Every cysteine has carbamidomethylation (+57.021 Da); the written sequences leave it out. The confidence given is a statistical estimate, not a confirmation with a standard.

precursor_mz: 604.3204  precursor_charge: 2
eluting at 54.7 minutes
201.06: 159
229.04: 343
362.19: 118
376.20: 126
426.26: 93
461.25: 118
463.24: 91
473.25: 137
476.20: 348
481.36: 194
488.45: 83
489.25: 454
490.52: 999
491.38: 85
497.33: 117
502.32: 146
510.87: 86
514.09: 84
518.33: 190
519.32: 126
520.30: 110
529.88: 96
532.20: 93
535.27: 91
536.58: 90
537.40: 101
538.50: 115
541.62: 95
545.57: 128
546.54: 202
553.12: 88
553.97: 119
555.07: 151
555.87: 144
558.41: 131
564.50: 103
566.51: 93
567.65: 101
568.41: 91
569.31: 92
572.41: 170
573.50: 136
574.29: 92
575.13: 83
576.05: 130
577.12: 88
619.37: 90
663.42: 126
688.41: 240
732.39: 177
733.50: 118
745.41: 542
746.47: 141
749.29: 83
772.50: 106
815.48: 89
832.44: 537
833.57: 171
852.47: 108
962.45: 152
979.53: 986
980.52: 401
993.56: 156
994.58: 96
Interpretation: VEFSGVINSQK - 0.99
Formula: C53H86N14O18; Bonds covered: 7 of 10; Source protein: Ribose transport ATP-binding protein (rbsA, Q601Q4); Order taken from the database: V1-E2, S9-K11
Peak labels:
201.06: a2
229.04: b2
362.19: y3
376.20: b3
463.24: b4
476.20: y4
490.52: y9^2
502.32: b5-H2O
619.37: b6
688.41: y6
732.39: b7
745.41: y7
746.47: y7+i
832.44: y8
833.57: y8+i
962.45: y9-NH3
979.53: y9
980.52: y9+i

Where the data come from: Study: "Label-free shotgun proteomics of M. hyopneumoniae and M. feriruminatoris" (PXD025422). Organisms in this study: Mesomycoplasma hyopneumoniae 232 and Mycoplasma feriruminatoris. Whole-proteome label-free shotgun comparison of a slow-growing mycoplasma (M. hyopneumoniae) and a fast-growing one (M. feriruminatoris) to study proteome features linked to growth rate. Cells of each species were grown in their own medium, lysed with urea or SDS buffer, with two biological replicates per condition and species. The peptides come from proteins digested with trypsin. These are CID spectra acquired on LTQ Orbitrap Velos. Fragment tolerance: 0.5 m/z.